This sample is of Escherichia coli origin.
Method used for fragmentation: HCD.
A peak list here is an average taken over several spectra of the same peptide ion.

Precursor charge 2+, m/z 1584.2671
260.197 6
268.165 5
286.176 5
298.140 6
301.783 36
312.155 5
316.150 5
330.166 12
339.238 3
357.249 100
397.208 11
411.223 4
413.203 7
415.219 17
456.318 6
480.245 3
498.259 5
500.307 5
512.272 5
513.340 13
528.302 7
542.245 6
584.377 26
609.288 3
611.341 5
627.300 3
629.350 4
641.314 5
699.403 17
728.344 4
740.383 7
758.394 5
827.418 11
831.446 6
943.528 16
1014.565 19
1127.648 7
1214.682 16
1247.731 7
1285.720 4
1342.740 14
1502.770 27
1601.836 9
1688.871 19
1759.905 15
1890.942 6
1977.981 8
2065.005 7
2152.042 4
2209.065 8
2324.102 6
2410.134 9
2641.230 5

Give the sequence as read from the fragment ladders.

Charge 2+ and m/z 1584.2671 put the neutral mass of the precursor at 3166.520 Da.

y ladder from the C-terminus, baseline water + proton = 19.018:
y2 260.197: +241.179 = a gap (could be K + L/I, in either order)
y3 357.249: +97.052 = P
y4 456.318: +99.069 = V
y5 513.340: +57.022 = G
y6 584.377: +71.037 = A
y7 699.403: +115.026 = D
y9 943.528: +244.125 = a gap (could be F + P, or L/I + M, in either order)
y10 1014.565: +71.037 = A
y11 1127.648: +113.083 = L/I
y12 1214.682: +87.034 = S
y13 1285.720: +71.038 = A
y14 1342.740: +57.020 = G
y(n) 1502.770: +160.030 = a gap (could be C + G, in either order)
y(n) 1601.836: +99.066 = V
y(n) 1688.871: +87.035 = S
y(n) 1759.905: +71.034 = A
y(n) 1890.942: +131.037 = M
y(n) 1977.981: +87.039 = S
y(n) 2065.005: +87.024 = S
y(n) 2152.042: +87.037 = S
y(n) 2209.065: +57.023 = G
y(n) 2410.134: +201.069 = a gap (could be N + S, in either order)
From the last y ion to the intact peptide (MH+): 757.39 = a gap, left open

b series, reading in from the N-terminus, initial value a proton (1.007):
b(n) 286.176: +285.169 = a gap, left open
b(n) 415.219: +129.043 = E
b(n) 528.302: +113.083 = L/I
b(n) 629.350: +101.048 = T
b(n) 758.394: +129.044 = E

These singly charged ions give only part of the sequence: <285.169>ELTE<201.069>GSSSMASV<160.030>GASLA<244.125>DAGVP<241.179>. Read L as L or I.

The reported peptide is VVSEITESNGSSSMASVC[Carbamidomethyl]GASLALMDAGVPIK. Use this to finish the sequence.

The gap of 285.169 is VVS, calculated 285.169.
The gap of 201.069 is SN, calculated 201.075.
The gap of 160.030 is C[Carbamidomethyl], calculated 160.031.
The gap of 244.125 is LM, calculated 244.125.
The gap of 241.179 is IK, calculated 241.179.
Total: 3166.520 Da calculated, 3166.520 Da from the precursor.

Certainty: high, 99%
Fragment annotation: 260.197: y2, 268.165: b3-18, 286.176: b3, 298.140: int. VSE-18, 312.155: int. SEI-18, 316.150: int. VSE, 330.166: int. SEI, 339.238: y3-18, 357.249: y3, 397.208: b4-18, 415.219: b4, 456.318: y4, 500.307: a5, 513.340: y5, 528.302: b5, 584.377: y6, 611.341: b6-18, 629.350: b6, 699.403: y7, 740.383: b7-18, 758.394: b7, 827.418: b8-18, 943.528: y9, 1014.565: y10, 1127.648: y11, 1214.682: y12, 1285.720: y13, 1342.740: y14, 1502.770: y15, 1601.836: y16, 1688.871: y17, 1759.905: y18, 1890.942: y19, 1977.981: y20, 2065.005: y21, 2152.042: y22, 2209.065: y23, 2410.134: y25